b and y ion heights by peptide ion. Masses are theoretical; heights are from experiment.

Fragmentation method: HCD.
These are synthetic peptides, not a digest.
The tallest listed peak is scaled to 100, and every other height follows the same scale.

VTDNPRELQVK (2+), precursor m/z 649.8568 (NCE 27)
147.11 75 y(1)
201.12 21 b(2)
246.18 48 y(2)
374.24 11 y(3)
487.32 13 y(4)
492.29 69 y(8)^2
527.27 29 b(9)^2
600.32 67 y(10)^2
812.39 14 b(7)
869.52 21 y(7)
925.47 25 b(8)
1053.53 100 b(9)
1098.59 31 y(9)
1152.60 82 b(10)

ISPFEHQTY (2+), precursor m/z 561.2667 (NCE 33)
182.08 29 y(1)
201.12 41 b(2)
283.13 23 y(2)
411.19 7 y(3)
412.68 1 y(6)^2
461.21 100 y(7)^2
504.72 8 y(8)^2
548.25 24 y(4)
677.29 11 y(5)
824.36 21 y(6)
921.41 42 y(7)
1008.44 12 y(8)

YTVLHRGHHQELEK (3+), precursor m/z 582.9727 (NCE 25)
265.12 38 b(2)
567.29 12 y(9)^2
635.82 50 y(10)^2
692.37 75 y(11)^2
741.90 100 y(12)^2
792.42 50 y(13)^2
800.90 50 b(13)^2

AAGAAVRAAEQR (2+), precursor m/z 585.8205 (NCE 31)
143.08 5 b(2)
175.12 19 y(1)
200.10 9 b(3)
271.14 8 b(4)
303.18 100 y(2)
342.18 7 b(5)
370.21 2 b(9)^2
432.22 3 y(3)
441.25 3 b(6)
450.75 2 y(8)^2
503.26 3 y(4)
514.78 3 y(10)^2
550.30 1 y(11)^2
574.29 12 y(5)
597.35 5 b(7)
668.38 2 b(8)
739.42 4 b(9)
868.46 71 b(10)
996.52 13 b(11)

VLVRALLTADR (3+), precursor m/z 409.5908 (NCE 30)
175.12 22 y(1)
181.10 5 y(3)^2
213.16 9 b(2)
231.62 3 y(4)^2
270.19 3 b(5)^2
290.15 5 y(2)
361.18 15 y(3)
458.27 4 y(8)^2
462.23 36 y(4)
507.81 100 y(9)^2
539.37 8 b(5)
564.35 82 y(10)^2
575.31 10 y(5)
652.45 18 b(6)
688.40 2 y(6)
759.44 7 y(7)
765.53 6 b(7)

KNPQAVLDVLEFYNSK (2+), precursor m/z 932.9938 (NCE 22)
147.11 3 y(1)
234.14 10 y(2)
243.15 44 b(2)
348.19 20 y(3)
468.26 8 b(4)
511.25 19 y(4)
539.29 14 b(5)
638.36 24 b(6)
658.32 27 y(5)
751.45 16 b(7)
763.40 4 y(13)^2
787.36 19 y(6)
811.92 100 y(14)^2
859.94 7 b(15)^2
866.47 20 b(8)
868.95 60 y(15)^2
900.45 19 y(7)
965.54 15 b(9)
999.51 23 y(8)
1078.63 11 b(10)
1114.54 23 y(9)
1207.67 13 b(11)
1227.63 32 y(10)
1326.69 20 y(11)
1354.74 12 b(12)
1397.73 14 y(12)
1517.80 6 b(13)
1525.79 3 y(13)
1622.84 56 y(14)
1736.89 5 y(15)

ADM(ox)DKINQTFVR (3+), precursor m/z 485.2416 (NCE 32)
175.12 39 y(1)
187.07 28 b(2)
211.13 2 y(3)^2
261.66 3 y(4)^2
274.19 26 y(2)
334.11 9 b(3)
402.68 4 b(7)^2
421.26 80 y(3)
449.13 8 b(4)
466.71 1 b(8)^2
503.30 19 y(8)^2
522.30 100 y(4)
560.81 20 y(9)^2
577.23 6 b(5)
634.33 45 y(10)^2
650.36 41 y(5)
690.31 8 b(6)
691.84 24 y(11)^2
764.40 60 y(6)
804.36 6 b(7)
877.49 38 y(7)
932.41 1 b(8)
1005.58 5 y(8)
1120.61 5 y(9)

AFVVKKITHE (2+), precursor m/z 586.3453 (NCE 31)
148.06 4 y(1)
219.11 100 b(2)
285.12 39 y(2)
318.18 87 b(3)
378.22 8 y(6)^2
386.17 28 y(3)
417.25 15 b(4)
427.76 26 y(7)^2
477.29 92 y(8)^2
499.25 18 y(4)
512.82 80 b(9)^2
545.34 2 b(5)
550.83 33 y(9)^2
627.35 46 y(5)
673.44 8 b(6)
755.44 63 y(6)
786.52 8 b(7)
854.51 67 y(7)
887.57 11 b(8)
953.58 34 y(8)